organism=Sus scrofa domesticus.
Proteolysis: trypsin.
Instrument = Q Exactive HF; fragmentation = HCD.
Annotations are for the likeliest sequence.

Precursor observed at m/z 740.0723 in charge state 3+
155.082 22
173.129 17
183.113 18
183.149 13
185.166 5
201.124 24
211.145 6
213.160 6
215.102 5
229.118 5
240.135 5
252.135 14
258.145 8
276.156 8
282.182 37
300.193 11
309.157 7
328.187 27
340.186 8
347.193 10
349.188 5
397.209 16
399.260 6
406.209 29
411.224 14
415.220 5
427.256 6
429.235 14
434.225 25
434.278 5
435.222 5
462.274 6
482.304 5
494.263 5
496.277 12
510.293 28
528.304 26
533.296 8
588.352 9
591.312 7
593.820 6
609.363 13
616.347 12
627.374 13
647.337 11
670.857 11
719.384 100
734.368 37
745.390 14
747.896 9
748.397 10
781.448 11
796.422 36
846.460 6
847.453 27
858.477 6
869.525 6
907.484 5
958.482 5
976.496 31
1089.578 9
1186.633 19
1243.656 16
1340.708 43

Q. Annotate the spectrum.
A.
* 155.082 = internal PG
* 173.129 = a2
* 183.113 = b2-H2O
* 183.149 = internal PI-CO
* 185.166 = internal VL-CO
* 201.124 = b2
* 211.145 = internal PI
* 213.160 = internal VL
* 215.102 = internal DV
* 229.118 = internal LD
* 252.135 = internal PGP
* 258.145 = y2-H2O
* 276.156 = y2
* 282.182 = b3-H2O
* 300.193 = b3
* 309.157 = internal GPPG
* 328.187 = internal VLD
* 340.186 = internal PIE
* 347.193 = y3
* 349.188 = internal PGPP
* 397.209 = internal GPIE
* 406.209 = internal PGPPG
* 427.256 = internal VLDV
* 429.235 = internal TVLD
* 434.225 = y4
* 462.274 = internal PPGPI
* 494.263 = internal PGPIE
* 510.293 = b5-H2O
* 528.304 = b5
* 533.296 = y5
* 591.312 = internal PPGPIE
* 593.820 = y11^2
* 609.363 = b6-H2O
* 627.374 = b6
* 647.337 = y6
* 670.857 = y13^2
* 719.384 = y14^2
* 734.368 = y7
* 747.896 = y15^2
* 748.397 = y15^2 iso1
* 781.448 = b8
* 796.422 = y16^2
* 847.453 = y8
* 958.482 = y9-H2O
* 976.496 = y9
* 1089.578 = y10
* 1186.633 = y11
* 1243.656 = y12
* 1340.708 = y13

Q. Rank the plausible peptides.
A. VTVLDVPGPPGPIEISNVSAEK [almost certain, 99%]